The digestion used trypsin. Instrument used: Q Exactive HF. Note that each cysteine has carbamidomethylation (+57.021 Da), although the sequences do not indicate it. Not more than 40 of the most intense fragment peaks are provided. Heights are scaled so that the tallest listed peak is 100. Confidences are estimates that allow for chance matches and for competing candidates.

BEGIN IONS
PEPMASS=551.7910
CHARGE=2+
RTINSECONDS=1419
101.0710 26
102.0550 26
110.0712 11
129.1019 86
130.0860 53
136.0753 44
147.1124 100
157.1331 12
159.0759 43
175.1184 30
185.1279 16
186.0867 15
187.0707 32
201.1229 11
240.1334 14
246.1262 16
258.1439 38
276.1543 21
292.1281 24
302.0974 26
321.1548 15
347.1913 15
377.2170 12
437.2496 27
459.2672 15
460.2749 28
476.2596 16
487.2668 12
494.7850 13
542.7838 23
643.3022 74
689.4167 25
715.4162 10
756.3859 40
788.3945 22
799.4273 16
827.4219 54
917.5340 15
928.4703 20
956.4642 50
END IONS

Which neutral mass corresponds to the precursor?
Mass (neutral) 1101.567 Da, computed as (m/z − 1.00728) × 2.

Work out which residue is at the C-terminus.
Lysine, symbol K.

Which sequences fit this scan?
#1 ERLEDLAEK: 99%

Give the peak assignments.
102.0550 is a1 | 129.1019 is y1-H2O | 130.0860 is y1-NH3 | 147.1124 is y1 | 157.1331 is internal LA-CO | 185.1279 is internal LA | 258.1439 is y2-H2O | 276.1543 is y2 | 347.1913 is y3 | 460.2749 is y4 | 487.2668 is y8^2 | 542.7838 is parent-H2O^2 | 643.3022 is b5 | 756.3859 is b6 | 799.4273 is a7 | 827.4219 is b7 | 928.4703 is a8 | 956.4642 is b8

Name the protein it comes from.
ADP-ribosylhydrolase ARH1 (LOC116298878, A0A6P8I7S4, Actinia tenebrosa), residues 336 to 344.

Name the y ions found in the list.
y1, y2, y3, y4 and y8.

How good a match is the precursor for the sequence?
The calculated m/z is 551.7906, so the error is +0.8 ppm.

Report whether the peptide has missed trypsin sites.
1 in total, after R2.